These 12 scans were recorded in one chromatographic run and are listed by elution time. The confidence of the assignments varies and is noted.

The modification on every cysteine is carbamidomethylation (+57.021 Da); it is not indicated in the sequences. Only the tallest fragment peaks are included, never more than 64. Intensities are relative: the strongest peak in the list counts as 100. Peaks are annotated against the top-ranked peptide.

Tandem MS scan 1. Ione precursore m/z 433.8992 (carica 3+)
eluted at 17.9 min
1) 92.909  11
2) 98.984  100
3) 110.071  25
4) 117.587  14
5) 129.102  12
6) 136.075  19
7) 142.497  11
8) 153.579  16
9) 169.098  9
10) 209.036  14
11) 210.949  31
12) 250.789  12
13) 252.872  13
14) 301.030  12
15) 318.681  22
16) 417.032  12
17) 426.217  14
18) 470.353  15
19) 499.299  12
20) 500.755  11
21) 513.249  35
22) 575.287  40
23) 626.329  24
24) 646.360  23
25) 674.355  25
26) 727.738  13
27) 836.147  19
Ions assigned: 426.217: y3, 513.249: y4, 626.329: y5, 575.287: b5, 674.355: b6, 646.360: a6, 110.071: imm. H, 136.075: imm. Y
Match: RPAYSVLSHNR
ID confidence: 0.90
Elemental formula: C56H90N20O16
Mass error: -6.6 ppm
Measured neutral mass: 1298.676 Da
Residues the ladder does not order: R1-S5, H9-R11

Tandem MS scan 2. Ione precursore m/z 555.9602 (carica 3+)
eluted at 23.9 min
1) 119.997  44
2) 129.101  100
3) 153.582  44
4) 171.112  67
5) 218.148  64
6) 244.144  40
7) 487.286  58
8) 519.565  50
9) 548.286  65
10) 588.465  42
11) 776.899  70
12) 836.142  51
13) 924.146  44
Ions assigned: 218.148: y2, 548.286: y9 2+, 776.899: y14 2+, 171.112: b2, 129.101: y1-H2O
Match: LGSEALHAHFKQEAK
ID confidence: 0.90
Elemental formula: C74H116N22O22
Mass error: -2.8 ppm
Measured neutral mass: 1664.859 Da
Residues the ladder does not order: S3-L6, H7-E13, A14-K15

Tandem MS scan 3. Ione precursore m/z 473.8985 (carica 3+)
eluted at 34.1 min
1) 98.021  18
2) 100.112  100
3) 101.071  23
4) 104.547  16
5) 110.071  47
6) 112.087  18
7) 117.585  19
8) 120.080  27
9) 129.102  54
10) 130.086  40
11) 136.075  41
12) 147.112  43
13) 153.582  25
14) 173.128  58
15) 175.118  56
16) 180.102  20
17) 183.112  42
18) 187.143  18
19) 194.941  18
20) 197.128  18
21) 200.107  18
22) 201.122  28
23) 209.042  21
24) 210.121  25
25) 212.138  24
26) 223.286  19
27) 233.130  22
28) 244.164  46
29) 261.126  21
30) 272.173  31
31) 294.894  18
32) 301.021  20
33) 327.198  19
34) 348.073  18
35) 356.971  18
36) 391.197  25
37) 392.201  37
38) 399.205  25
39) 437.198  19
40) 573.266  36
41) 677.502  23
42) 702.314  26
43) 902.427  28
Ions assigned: 175.118: y1, 399.205: y3, 200.107: y3 2+, 573.266: y5, 702.314: y6, 902.427: y8, 110.071: imm. H, 112.087: imm. R-NH3
Match: GSLM[+15.9949]LSLESSHSR
ID confidence: 0.90
Elemental formula: C57H98N18O22S
Mass error: -6.1 ppm
Measured neutral mass: 1418.674 Da
Residues the ladder does not order: G1-L5, S6-L7, H11-S12

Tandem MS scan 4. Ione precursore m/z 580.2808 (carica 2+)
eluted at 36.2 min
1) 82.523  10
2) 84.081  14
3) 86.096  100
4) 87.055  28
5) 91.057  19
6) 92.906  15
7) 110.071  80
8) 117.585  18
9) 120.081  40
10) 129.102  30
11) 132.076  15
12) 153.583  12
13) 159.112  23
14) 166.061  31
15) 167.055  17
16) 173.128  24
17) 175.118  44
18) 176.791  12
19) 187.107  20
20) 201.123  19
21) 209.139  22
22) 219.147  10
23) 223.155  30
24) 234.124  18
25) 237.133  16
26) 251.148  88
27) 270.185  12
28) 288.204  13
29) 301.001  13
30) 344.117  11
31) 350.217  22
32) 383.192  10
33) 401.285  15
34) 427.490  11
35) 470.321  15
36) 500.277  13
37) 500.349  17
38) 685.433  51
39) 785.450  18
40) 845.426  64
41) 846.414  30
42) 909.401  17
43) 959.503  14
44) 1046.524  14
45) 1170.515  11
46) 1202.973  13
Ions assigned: 175.118: y1, 909.401: y7, 251.148: b2, 350.217: b3, 223.155: a2, 86.096: imm. L/I, 110.071: imm. H
Match: LHVM[+15.9949]DLMER
ID confidence: 0.65
Next best: LHVMDLM[+15.9949]ER - 0.25
Measured neutral mass: 1158.547 Da

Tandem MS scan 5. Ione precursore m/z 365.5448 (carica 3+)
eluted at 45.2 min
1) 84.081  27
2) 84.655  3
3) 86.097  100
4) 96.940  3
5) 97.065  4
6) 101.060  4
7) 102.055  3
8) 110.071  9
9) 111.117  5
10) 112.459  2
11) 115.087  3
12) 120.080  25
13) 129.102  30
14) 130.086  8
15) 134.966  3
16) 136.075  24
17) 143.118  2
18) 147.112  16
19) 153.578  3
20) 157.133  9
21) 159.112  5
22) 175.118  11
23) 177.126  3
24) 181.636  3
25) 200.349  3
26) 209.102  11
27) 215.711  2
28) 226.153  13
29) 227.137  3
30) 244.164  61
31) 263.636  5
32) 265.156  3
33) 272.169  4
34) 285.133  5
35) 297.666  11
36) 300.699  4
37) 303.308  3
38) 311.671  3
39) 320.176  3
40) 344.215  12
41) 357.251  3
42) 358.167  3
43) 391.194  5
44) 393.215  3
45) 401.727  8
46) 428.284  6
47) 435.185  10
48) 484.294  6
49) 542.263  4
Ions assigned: 147.112: y1, 244.164: y2, 357.251: y3, 428.284: y4, 391.194: b3, 129.102: y1-H2O, 130.086: y1-NH3, 226.153: y2-H2O, 227.137: y2-NH3, 84.081: imm. K-NH3, 86.097: imm. L/I, 120.080: imm. F, 136.075: imm. Y
Match: FKDYIAIPK
ID confidence: 0.99
Elemental formula: C54H83N11O13
Mass error: -4.2 ppm
Measured neutral mass: 1093.613 Da
Residues the ladder does not order: F1-D3, Y4-I5

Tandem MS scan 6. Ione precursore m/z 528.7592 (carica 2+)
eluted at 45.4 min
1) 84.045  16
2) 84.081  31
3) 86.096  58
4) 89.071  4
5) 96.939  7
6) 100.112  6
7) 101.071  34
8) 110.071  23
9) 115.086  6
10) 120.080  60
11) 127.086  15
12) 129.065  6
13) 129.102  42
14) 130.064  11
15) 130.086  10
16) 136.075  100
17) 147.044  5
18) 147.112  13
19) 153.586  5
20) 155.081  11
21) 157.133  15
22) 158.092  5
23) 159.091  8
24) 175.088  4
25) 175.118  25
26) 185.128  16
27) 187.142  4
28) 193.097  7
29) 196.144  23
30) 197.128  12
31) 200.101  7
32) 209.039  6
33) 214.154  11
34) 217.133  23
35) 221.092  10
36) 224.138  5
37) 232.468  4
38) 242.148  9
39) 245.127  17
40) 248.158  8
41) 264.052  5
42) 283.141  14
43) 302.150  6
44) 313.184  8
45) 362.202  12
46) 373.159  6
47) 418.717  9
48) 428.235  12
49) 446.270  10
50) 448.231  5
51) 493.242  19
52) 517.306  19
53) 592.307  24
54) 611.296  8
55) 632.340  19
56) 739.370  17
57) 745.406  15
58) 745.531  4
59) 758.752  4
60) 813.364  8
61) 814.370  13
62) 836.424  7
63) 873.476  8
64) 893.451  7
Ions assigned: 147.112: y1, 248.158: y2, 362.202: y3, 493.242: y4, 592.307: y5, 739.370: y6, 836.424: y7, 418.717: y7 2+, 893.451: y8, 221.092: b2, 129.102: y1-H2O, 130.086: y1-NH3, 193.097: a2, 302.150: GPF internal, 84.081: imm. K-NH3, 120.080: imm. F, 136.075: imm. Y
Match: YGPFVMNTK
ID confidence: 0.99
Elemental formula: C49H73N11O13S
Mass error: -6.8 ppm
Measured neutral mass: 1055.504 Da
Residues the ladder does not order: none

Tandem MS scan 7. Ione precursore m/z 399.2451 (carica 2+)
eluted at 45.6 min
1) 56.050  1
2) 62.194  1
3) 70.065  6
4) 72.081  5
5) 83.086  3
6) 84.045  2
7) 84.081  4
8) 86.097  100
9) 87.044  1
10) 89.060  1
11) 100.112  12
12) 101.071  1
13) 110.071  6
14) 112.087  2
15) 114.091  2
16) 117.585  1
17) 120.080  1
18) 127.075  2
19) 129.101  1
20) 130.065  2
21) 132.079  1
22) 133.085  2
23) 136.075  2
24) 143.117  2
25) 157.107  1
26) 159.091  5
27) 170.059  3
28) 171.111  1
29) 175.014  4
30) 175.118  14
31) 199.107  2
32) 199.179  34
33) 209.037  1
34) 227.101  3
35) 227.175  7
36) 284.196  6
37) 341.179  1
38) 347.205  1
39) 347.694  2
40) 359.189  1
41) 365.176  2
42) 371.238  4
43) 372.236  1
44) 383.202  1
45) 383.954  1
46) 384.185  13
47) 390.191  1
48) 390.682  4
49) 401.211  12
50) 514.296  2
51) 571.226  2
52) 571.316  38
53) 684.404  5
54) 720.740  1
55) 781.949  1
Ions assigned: 175.118: y1, 401.211: y3, 514.296: y4, 571.316: y5, 684.404: y6, 227.175: b2, 284.196: b3, 157.107: y1-H2O, 383.202: y3-H2O, 384.185: y3-NH3, 199.179: a2, 143.117: LG-CO internal, 171.111: LG internal, 199.107: PE-CO internal, 227.101: PE internal, 70.065: imm. P, 84.045: imm. E-H2O, 86.097: imm. L/I, 112.087: imm. R-NH3
Match: LLGLPER
ID confidence: 0.60
Next best: ILGIPER - 0.40
Measured neutral mass: 796.476 Da

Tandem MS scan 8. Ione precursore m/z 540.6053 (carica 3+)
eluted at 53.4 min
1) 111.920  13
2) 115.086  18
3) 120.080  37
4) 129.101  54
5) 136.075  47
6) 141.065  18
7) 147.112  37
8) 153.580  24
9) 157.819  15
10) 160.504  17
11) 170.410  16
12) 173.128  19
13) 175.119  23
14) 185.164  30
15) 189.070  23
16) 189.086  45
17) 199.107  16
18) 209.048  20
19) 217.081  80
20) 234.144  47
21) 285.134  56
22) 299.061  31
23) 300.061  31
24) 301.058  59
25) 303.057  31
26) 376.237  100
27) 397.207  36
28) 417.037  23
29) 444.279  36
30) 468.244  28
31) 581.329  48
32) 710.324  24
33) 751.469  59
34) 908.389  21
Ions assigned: 147.112: y1, 234.144: y2, 397.207: y3, 199.107: y3 2+, 468.244: y4, 581.329: y5, 285.134: b2, 710.324: b6, 129.101: y1-H2O, 908.389: b8-H2O, 120.080: imm. F, 136.075: imm. Y
Match: FHPVDNESLLAYSK
ID confidence: 0.99
Elemental formula: C74H110N18O23
Mass error: -3.1 ppm
Measured neutral mass: 1618.794 Da
Residues the ladder does not order: F1-H2, P3-N6, E7-L9

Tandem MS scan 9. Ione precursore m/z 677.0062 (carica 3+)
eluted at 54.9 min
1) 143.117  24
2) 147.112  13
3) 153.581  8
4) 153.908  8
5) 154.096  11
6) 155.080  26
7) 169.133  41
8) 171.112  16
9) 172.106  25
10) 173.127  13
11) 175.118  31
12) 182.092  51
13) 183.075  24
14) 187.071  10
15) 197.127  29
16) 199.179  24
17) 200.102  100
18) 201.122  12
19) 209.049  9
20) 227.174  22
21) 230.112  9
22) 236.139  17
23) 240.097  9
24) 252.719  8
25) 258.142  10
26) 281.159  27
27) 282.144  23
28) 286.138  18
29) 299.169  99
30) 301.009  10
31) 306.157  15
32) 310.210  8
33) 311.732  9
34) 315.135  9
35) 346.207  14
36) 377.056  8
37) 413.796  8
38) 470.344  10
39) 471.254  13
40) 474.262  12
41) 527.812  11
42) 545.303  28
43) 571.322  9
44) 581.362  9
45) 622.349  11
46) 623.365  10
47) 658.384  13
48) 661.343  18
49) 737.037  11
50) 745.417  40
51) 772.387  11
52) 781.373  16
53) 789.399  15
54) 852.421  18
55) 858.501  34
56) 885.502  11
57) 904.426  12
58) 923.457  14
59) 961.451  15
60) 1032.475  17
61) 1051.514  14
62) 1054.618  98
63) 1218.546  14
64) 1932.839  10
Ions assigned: 175.118: y1, 306.157: y2, 153.581: y2 2+, 661.343: y5, 789.399: y6, 904.426: y7, 961.451: y8, 1032.475: y9, 1218.546: y11, 227.174: b2, 199.179: a2
Match: ILASGLQQGEAGDQNQIMR
ID confidence: 0.99
Elemental formula: C83H141N27O30S
Mass error: -4.5 ppm
Measured neutral mass: 2027.997 Da
Residues the ladder does not order: A3-Q8, G9-E10, N15-I17
Probable second peptide in the scan: QAVPVLSLAQAQK [z=2] - 147.112: y1, 200.102: b2, 299.169: b3, 346.207: y3, 474.262: y4, 545.303: y5, 658.384: y6, 745.417: y7, 858.501: y8, 1054.618: y10

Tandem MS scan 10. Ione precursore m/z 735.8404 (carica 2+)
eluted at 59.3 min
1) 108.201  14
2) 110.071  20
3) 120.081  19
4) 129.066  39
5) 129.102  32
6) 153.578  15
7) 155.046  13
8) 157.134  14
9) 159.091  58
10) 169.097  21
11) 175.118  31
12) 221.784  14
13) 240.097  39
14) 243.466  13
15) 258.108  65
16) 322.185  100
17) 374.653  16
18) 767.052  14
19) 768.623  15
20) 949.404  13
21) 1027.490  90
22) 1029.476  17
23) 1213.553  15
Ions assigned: 175.118: y1, 322.185: y2, 1027.490: y8, 258.108: b2, 240.097: b2-H2O, 169.097: PA internal, 120.081: imm. F, 159.091: imm. W
Match: EQWPAMYKDFR
ID confidence: 0.90
Elemental formula: C68H95N17O18S
Mass error: -6.7 ppm
Measured neutral mass: 1469.666 Da
Residues the ladder does not order: E1-Q2, P4-D9

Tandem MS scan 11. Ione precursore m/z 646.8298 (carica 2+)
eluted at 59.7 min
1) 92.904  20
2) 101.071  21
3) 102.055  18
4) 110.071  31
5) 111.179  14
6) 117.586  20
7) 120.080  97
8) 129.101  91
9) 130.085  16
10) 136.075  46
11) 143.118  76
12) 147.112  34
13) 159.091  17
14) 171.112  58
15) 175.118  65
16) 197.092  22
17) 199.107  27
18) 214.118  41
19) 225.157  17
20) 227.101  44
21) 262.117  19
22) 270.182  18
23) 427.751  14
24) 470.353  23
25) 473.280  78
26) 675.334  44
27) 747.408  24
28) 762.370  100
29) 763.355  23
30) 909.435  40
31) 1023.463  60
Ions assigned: 175.118: y1, 473.280: y4, 675.334: y6, 762.370: y7, 909.435: y8, 171.112: b2, 270.182: b3, 143.118: a2, 214.118: VN internal, 262.117: NF internal, 120.080: imm. F
Match: GLVNFSSDALNR
ID confidence: 0.99
Elemental formula: C55H89N17O19
Mass error: -5.4 ppm
Measured neutral mass: 1291.645 Da
Residues the ladder does not order: G1-L2, S7-D8, A9-N11

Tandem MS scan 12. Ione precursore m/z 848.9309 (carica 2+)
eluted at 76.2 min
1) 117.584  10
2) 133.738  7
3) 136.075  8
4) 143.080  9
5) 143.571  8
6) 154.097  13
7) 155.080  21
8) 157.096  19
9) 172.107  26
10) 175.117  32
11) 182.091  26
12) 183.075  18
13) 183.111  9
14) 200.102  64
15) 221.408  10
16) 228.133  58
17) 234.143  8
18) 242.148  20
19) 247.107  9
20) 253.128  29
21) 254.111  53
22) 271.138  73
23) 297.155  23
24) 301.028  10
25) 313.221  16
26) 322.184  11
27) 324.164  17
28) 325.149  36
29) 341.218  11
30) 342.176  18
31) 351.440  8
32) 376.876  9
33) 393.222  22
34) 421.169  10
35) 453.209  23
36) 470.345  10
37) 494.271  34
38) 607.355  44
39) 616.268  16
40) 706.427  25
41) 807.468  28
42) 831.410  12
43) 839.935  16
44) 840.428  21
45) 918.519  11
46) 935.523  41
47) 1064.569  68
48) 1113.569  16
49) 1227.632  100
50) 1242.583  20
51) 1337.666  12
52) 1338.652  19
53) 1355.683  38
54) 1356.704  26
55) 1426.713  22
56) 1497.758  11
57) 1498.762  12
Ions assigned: 175.117: y1, 322.184: y2, 393.222: y3, 494.271: y4, 607.355: y5, 706.427: y6, 807.468: y7, 935.523: y8, 1064.569: y9, 1227.632: y10, 1355.683: y11, 1426.713: y12, 1497.758: y13, 200.102: b2, 271.138: b3, 342.176: b4, 1337.666: y11-H2O, 1338.652: y11-NH3, 182.091: b2-H2O, 183.075: b2-NH3, 253.128: b3-H2O, 254.111: b3-NH3, 324.164: b4-H2O, 325.149: b4-NH3, 453.209: b5-NH3, 616.268: b6-NH3, 172.107: a2, 839.935: p-H2O 2+, 840.428: p-NH3 2+, 143.080: AA internal, 421.169: QYE internal, 136.075: imm. Y, 1498.762: y13 M+1
Match: QAAAQYEQTVLTAFR
ID confidence: 0.99
Elemental formula: C75H117N21O24
Mass error: -6.4 ppm
Measured neutral mass: 1695.847 Da
Residues the ladder does not order: Q1-A2

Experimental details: The sample was obtained from Nitrospira moscoviensis. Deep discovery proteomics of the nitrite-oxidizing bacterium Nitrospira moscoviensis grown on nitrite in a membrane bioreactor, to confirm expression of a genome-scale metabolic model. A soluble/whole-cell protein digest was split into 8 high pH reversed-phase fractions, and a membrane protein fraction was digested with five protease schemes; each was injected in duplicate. Experimental condition: run type: fraction series; strain: M-1; genome: NZ_CP011801.1; material: cells; medium: NOB mineral salts medium with nitrite; setting: membrane bioreactor, steady state; extract: soluble protein fraction, high pH reversed-phase fractionated; fraction: high pH fraction 5. Digestion: trypsin. MS/MS acquired on Q Exactive.